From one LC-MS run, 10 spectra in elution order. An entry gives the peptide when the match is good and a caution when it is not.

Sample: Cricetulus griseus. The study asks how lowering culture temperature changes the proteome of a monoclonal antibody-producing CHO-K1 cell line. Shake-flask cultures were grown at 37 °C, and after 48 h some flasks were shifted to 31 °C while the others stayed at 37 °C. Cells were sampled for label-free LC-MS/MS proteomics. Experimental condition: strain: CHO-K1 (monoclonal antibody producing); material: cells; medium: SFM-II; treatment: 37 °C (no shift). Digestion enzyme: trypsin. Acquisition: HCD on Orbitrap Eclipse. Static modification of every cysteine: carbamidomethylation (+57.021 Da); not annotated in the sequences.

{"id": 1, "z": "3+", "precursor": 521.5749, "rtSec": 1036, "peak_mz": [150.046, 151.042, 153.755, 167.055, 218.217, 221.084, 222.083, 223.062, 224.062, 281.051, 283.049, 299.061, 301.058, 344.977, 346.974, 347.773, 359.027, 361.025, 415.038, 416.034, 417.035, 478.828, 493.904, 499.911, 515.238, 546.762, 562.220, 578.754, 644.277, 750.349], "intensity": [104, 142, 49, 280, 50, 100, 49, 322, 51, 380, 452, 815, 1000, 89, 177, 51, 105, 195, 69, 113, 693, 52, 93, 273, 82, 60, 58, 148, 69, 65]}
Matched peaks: {"b4": 515.238, "b5": 644.277}
Top candidate: QKEEEEQKEEEK [toss-up, 45%] / RM[+15.9949]EELHSQEMQK isolated at M+1 [long shot, 20%] / something unlisted [long shot, 35%]
Different peptides fit this precursor.
Precursor neutral mass: 1561.703 Da

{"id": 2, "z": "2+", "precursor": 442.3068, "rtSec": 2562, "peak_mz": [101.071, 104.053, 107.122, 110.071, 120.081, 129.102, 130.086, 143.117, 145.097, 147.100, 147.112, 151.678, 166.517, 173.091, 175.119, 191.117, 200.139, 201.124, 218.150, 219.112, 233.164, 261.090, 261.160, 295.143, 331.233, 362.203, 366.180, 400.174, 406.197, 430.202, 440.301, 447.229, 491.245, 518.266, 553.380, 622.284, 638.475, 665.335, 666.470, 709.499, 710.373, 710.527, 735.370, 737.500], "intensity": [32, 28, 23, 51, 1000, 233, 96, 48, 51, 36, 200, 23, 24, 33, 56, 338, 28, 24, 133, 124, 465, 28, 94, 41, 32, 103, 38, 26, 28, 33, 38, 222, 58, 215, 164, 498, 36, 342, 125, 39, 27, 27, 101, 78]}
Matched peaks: {"y1-H2O": 129.102, "y1-NH3": 130.086, "y1": 147.112, "y2-H2O": 200.139, "y2-NH3": 201.124, "y2": 218.150, "y3": 331.233, "b4": 440.301, "b5": 553.380, "b6": 666.470, "b7": 737.500}
Top candidate: RALVILAK [likely, 65%] / something unlisted [long shot, 35%]
Precursor neutral mass: 882.599 Da

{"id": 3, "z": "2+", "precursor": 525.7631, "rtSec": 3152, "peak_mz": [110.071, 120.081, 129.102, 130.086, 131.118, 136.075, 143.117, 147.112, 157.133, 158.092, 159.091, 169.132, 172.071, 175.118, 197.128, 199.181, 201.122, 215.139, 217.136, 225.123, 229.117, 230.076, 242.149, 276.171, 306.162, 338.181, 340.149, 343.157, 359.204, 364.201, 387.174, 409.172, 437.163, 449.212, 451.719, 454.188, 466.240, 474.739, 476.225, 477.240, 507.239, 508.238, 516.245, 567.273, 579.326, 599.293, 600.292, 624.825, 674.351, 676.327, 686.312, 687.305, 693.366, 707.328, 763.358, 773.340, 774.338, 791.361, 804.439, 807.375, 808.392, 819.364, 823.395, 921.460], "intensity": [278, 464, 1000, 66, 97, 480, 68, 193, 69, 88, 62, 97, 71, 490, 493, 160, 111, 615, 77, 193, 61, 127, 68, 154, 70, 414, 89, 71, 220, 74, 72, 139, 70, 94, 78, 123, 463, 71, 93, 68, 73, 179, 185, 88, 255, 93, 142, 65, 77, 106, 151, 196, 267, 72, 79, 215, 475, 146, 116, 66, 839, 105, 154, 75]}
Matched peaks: {"immonium Y": 136.075, "y1-NH3": 158.092, "y1": 175.118, "a2": 215.139, "b2-H2O": 225.123, "y2": 338.181, "b3-H2O": 340.149, "LDN internal": 343.157, "y3-NH3": 449.212, "b4-H2O": 454.188, "y3": 466.240, "b5-H2O": 567.273, "y4": 579.326, "y5": 693.366, "y6-NH3": 791.361, "y6": 808.392}
Top candidate: ELDNLQYR [near certain, 98%]
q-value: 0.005
Precursor neutral mass: 1049.512 Da

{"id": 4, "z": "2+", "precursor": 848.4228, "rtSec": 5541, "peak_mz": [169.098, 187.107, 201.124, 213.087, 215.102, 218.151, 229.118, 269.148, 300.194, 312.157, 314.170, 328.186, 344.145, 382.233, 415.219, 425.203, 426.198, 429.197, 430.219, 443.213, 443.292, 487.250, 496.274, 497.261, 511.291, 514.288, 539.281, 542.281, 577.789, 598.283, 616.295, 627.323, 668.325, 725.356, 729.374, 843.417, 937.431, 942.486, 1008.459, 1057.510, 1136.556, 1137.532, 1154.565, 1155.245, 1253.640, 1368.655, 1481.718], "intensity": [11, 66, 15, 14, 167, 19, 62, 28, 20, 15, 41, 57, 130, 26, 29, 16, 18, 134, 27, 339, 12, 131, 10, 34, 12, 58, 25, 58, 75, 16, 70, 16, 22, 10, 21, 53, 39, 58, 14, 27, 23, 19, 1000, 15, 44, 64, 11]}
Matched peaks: {"a2": 187.107, "y2-NH3": 201.124, "PD internal": 213.087, "b2": 215.102, "y2": 218.151, "DI internal": 229.118, "a3": 300.194, "DVP internal": 312.157, "b3": 328.186, "DID internal": 344.145, "a4": 415.219, "b4-H2O": 425.203, "PDVN internal": 426.198, "b4": 443.213, "y5": 487.250, "a5": 514.288, "PDVNI internal": 539.281, "b5": 542.281, "y11++": 577.789, "y6-H2O": 598.283, "y6": 616.295, "y12++": 627.323, "PDVNIE internal": 668.325, "y7": 729.374, "y8": 843.417, "y9": 942.486, "y10": 1057.510, "y11-H2O": 1136.556, "y11-NH3": 1137.532, "y11": 1154.565, "y12": 1253.640, "y13": 1368.655}
Top candidate: VDIDVPDVNIEGPDAK [very likely, 90%]
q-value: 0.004
Precursor neutral mass: 1694.831 Da

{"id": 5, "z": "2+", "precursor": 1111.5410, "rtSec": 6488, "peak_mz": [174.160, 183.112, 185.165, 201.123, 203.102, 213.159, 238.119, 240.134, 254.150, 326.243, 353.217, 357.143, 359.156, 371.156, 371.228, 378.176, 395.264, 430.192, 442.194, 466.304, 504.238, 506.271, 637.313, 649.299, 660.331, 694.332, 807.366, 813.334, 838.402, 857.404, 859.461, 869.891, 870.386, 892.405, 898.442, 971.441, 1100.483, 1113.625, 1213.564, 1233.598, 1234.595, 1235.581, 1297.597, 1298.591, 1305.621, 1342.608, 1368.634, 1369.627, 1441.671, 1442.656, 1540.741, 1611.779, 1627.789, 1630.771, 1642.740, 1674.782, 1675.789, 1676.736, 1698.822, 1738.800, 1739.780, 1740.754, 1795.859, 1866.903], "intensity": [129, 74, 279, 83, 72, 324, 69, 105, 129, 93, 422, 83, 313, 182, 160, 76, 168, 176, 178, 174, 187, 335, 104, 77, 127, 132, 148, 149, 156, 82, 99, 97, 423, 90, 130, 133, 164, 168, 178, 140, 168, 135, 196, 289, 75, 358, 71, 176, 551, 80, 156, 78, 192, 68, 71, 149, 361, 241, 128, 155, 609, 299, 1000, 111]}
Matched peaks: {"a2": 185.165, "b2": 213.159, "b3": 326.243, "b4-H2O": 395.264, "b5-H2O": 466.304, "y4": 504.238, "y11++": 649.299, "y6": 660.331, "y7": 807.366, "y16++": 869.891, "y11-CH4SO": 1233.598, "y11-CH4SO isotope": 1234.595, "y11": 1297.597, "y11 isotope": 1298.591, "y12": 1368.634, "y16-CH4SO": 1674.782}
Top candidate: VIISAPSADAPM[+15.9949]FVM[+15.9949]GVNQDK [very likely, 90%]
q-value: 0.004
Precursor neutral mass: 2221.067 Da

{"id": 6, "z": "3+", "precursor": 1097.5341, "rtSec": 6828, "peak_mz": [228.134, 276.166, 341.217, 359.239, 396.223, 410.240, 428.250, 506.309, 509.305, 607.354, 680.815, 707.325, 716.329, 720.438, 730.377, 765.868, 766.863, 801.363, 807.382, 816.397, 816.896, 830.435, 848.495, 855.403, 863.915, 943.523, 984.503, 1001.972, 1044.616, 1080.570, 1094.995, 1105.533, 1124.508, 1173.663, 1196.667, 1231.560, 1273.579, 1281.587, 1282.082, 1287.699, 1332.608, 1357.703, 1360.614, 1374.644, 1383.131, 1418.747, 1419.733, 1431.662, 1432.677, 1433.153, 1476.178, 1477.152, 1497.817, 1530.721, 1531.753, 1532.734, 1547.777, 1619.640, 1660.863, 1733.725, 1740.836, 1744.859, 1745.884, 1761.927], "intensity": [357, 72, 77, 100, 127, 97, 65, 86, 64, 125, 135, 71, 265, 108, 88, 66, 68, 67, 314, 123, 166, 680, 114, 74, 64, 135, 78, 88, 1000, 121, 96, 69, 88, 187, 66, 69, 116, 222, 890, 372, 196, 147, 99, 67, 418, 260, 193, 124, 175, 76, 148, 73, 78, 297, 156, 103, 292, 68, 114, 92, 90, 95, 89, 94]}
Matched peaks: {"b2": 228.134, "y2": 276.166, "b3": 341.217, "b4-H2O": 410.240, "b4": 428.250, "b5-H2O": 509.305, "y7": 830.435, "y8": 943.523, "y9": 1080.570, "y22++": 1281.587}
Top candidate: LNLSVTTPYNADFDGDEMNLHLPQSLETR [very likely, 90%]
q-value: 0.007
Precursor neutral mass: 3289.580 Da
Probably mixed in: LSQTSNVDKEEEAVTIEMNEPVQLTFALR/3 at m/z 1097.88, with y3 359.239, y4 506.309, y5 607.354, y6 720.438, b7 730.377, y7 848.495, y9 1044.616, y10 1173.663, y11 1287.699, b12 1360.614, y12 1418.747, b13 1431.662, b14 1530.721, y13 1547.777, y14 1660.863, b16 1744.859, y15 1761.927

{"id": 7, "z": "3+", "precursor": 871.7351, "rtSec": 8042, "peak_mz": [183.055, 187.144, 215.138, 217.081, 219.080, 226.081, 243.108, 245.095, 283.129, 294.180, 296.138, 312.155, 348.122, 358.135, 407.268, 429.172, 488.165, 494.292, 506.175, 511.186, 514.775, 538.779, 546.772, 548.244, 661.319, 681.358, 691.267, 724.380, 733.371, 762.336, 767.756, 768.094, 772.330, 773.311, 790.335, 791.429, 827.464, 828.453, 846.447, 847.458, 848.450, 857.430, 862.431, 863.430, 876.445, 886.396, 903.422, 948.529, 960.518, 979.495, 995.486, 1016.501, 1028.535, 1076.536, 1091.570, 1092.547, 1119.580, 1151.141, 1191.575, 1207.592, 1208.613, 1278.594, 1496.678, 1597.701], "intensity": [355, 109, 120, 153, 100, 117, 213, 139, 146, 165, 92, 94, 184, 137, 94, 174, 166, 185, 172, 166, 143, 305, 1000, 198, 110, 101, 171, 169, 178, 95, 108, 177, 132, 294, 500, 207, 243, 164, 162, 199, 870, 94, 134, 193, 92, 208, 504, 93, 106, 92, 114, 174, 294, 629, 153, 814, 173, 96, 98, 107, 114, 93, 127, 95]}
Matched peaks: {"IT-CO internal": 187.144, "IT internal": 215.138, "TD internal": 217.081, "b2-NH3": 226.081, "b2": 243.108, "PM[+15.9949] internal": 245.095, "y2": 294.180, "b3": 358.135, "y3": 407.268, "b4": 429.172, "y4": 494.292, "y10-CH4SO++": 514.775, "y10++": 546.772, "b6": 691.267, "a7": 762.336, "b7-H2O": 772.330, "b7-NH3": 773.311, "b7": 790.335, "y7": 791.429, "y8": 848.450, "b8-NH3": 886.396, "b8": 903.422, "y9": 995.486, "b9": 1016.501, "y10-CH4SO": 1028.535, "y10": 1092.547, "y15": 1597.701}
Top candidate: NQDAFDVIITDSSDPM[+15.9949]GPAESLFK [near certain, 99%]
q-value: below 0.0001
Precursor neutral mass: 2612.183 Da

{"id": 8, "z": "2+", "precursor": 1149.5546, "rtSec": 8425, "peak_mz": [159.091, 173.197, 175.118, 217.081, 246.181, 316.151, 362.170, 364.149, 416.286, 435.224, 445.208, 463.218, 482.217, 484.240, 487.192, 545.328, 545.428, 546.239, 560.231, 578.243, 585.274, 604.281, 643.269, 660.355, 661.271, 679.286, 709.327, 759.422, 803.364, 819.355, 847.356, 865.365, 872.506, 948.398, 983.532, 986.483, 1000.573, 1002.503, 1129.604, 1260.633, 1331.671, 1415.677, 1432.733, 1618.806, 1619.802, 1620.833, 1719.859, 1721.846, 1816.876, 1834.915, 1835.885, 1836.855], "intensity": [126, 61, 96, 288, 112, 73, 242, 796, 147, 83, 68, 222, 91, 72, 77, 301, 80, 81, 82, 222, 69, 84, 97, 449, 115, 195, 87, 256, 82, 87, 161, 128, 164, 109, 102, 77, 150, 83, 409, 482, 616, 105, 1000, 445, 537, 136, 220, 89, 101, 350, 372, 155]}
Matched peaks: {"y1": 175.118, "b3": 364.149, "a4": 435.224, "b4-H2O": 445.208, "b4": 463.218, "b5-NH3": 560.231, "y16": 1721.846, "y17": 1835.885}
Top candidate: EAYVNANQARVSPSTSYTPSR [toss-up, 60%] / something unlisted [toss-up, 40%]
Precursor neutral mass: 2297.095 Da

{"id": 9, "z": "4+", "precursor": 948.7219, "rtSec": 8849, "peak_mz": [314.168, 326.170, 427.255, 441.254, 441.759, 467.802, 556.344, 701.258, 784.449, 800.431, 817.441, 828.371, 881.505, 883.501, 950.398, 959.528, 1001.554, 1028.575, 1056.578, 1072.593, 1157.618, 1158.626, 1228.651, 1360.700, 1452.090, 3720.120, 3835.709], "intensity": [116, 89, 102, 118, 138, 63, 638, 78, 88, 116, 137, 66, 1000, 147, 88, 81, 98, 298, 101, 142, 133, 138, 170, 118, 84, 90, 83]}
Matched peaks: {"b3": 314.168, "PLD internal": 326.170, "b4": 427.255, "y8++": 441.254, "y5": 556.344, "y7": 784.449, "b7-NH3": 800.431, "b7": 817.441, "y8": 881.505, "b9": 1001.554, "y9": 1028.575, "b10": 1072.593, "y10": 1157.618, "y10 isotope": 1158.626, "y11": 1228.651}
Top candidate: ALELLNYLAALNDDGDLTELGSMMAEFPLDPQLAK [very likely, 90%]
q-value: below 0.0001
Precursor neutral mass: 3790.858 Da

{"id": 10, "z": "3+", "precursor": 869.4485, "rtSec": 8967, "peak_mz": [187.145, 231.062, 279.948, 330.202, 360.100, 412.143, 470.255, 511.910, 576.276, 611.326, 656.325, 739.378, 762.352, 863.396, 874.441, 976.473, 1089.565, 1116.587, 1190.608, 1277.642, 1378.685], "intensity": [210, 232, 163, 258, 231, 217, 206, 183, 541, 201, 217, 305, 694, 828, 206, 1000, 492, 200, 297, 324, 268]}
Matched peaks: {"b4-H2O": 412.143, "y5": 576.276, "b6": 656.325, "y6": 762.352, "y7": 863.396, "b8": 874.441, "y8": 976.473, "y9": 1089.565, "y10": 1190.608, "y11": 1277.642, "y12": 1378.685}
Top candidate: EQDGLIAFLQLTSTIITWSENAR [very likely, 90%]
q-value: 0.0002
Precursor neutral mass: 2605.324 Da